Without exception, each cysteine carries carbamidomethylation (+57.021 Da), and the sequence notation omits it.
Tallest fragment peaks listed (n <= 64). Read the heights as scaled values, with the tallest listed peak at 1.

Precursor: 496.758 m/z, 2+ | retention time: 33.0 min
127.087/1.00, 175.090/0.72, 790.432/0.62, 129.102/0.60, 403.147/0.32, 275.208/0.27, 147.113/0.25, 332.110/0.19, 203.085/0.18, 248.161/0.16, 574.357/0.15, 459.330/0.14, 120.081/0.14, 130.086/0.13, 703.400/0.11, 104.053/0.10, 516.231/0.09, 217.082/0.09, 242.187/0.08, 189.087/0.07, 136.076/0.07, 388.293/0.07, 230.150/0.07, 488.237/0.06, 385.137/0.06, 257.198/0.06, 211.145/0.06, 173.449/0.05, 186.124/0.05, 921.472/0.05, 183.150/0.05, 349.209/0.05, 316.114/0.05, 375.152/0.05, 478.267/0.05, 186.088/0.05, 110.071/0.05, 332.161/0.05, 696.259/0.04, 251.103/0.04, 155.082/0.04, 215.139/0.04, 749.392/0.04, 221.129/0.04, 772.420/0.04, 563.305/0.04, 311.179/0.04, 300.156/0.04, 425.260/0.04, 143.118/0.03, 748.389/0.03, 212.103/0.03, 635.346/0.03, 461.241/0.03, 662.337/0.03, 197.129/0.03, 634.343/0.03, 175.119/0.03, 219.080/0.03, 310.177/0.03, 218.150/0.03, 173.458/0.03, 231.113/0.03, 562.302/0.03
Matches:
1. AMSEDALKK - high, 99%
Mods: none; Elemental formula: C41H73N11O15S; Calculated monoisotopic mass: 991.5008 Da; Intensity explained: 56%; Source protein: Cobalt-precorrin-5B C(1)-methyltransferase (cbiD, Q8REW8); Position in protein: 188-196; Protein's organism: Fusobacterium nucleatum; Neutral mass: 991.501 Da
Annotation: 147.113 y1, 275.208 y2, 388.293 y3, 459.330 y4, 574.357 y5, 703.400 y6, 790.432 y7, 921.472 y8, 461.241 y8^2+, 203.085 b2, 129.102 y1-H2O, 130.086 y1-NH3, 257.198 y2-H2O, 772.420 y7-H2O, 175.090 a2, 300.156 internal DAL, 316.114 internal EDA, 332.110 internal SED, 403.147 internal SEDA, 104.053 immonium M

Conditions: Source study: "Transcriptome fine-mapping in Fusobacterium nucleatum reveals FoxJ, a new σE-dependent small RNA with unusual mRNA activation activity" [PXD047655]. The sample under study is from Fusobacterium nucleatum subsp. nucleatum ATCC 23726. Experimental condition: strain: ATCC 23726; material: cells; genome: NZ_CP028109.1. Digest: trypsin. The mass spectrometer used was Orbitrap Fusion, with HCD as the fragmentation method.